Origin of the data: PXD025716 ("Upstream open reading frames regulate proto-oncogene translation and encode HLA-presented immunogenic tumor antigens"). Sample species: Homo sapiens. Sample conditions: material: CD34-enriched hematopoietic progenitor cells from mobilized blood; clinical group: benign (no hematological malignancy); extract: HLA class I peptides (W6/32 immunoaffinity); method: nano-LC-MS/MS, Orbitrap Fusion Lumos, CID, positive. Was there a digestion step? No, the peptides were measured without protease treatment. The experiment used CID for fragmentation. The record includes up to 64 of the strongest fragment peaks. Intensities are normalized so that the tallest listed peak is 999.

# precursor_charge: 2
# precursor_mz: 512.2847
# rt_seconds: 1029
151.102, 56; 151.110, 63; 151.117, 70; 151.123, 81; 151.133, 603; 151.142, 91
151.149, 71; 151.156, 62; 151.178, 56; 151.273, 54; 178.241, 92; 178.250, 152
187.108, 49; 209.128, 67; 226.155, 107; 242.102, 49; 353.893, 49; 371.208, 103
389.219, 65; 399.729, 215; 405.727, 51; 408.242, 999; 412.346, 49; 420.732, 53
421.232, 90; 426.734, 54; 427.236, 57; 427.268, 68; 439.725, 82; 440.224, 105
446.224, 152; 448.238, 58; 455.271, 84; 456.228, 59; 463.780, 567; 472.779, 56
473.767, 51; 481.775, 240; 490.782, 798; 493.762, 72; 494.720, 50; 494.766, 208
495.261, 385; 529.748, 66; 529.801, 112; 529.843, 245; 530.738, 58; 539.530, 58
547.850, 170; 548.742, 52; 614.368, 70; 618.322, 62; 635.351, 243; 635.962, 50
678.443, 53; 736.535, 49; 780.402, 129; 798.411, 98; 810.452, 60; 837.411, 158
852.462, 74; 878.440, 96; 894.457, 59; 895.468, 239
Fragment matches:
- 798.41: y6
- 895.47: y7
- 448.24: y7(2+)
- 226.16: b2
- 389.22: b3
- 635.35: b5
- 780.40: y6-H2O
- 878.44: y7-NH3
- 439.73: y7-NH3(2+)
- 209.13: b2-NH3
- 371.21: b3-H2O
- 618.32: b5-NH3
Best candidate: KPYVFDRV
ID confidence: 95%
Not ruled out: none
Elemental formula: C49H74N12O12
Calculated mass: 1022.5549 Da
Precursor error: -0.1 ppm
Explained intensity: 15%
Bonds covered: 4 of 7
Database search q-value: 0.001
Observed mass: 1022.555 Da
Order taken from the database: V4-F5, D6-V8